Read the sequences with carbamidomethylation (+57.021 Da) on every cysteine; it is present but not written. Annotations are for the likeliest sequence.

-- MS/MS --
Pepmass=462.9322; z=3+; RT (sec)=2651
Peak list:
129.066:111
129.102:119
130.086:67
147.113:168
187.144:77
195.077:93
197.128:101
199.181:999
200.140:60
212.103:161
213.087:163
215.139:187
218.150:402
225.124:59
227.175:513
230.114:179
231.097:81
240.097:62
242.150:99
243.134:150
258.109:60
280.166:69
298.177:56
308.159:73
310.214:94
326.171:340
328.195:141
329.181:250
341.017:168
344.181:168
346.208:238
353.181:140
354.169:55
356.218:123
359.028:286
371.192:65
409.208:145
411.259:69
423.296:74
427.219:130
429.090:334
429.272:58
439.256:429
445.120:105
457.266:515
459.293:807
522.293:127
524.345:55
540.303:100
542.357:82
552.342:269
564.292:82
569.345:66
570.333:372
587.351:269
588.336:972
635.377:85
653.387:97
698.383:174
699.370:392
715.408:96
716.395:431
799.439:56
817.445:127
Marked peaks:
129.102	y1-H2O+
130.086	y1-NH3+
147.113	y1+
187.144	int TL-CO
197.128	int TL-H2O
199.181	a2+
200.140	y2-H2O+
213.087	int ET-H2O
215.139	int TL
218.150	y2+
225.124	int IE-H2O
227.175	b2+
230.114	int Q(deam)Q-CO
231.097	int ET
242.150	int QL
243.134	int IE
258.109	int Q(deam)Q
326.171	int IET-H2O
328.195	y3-H2O+
329.181	y3-NH3+
344.181	int IET
346.208	y3+
356.218	b3+
371.192	int Q(deam)QL
429.272	a4+
439.256	b4-H2O+
457.266	b4+
459.293	y4+
552.342	b5-H2O+
587.351	y5+
653.387	b6-H2O+
699.370	y6-NH3+
716.395	y6+
817.445	y7+
Matches:
  IIETLTQ(deam)QLQAK (55%)
  IIETLTQQ(deam)LQAK (45%)
Too few site-determining ions to place the modification firmly.
Source protein: Prefoldin subunit 2 (PFDN2, Q9UHV9) | Species: Homo sapiens | Precursor neutral mass: 1385.775 Da

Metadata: Taxon: Homo sapiens. Proteins were proteolysed with trypsin. Fragmentation was carried out by HCD.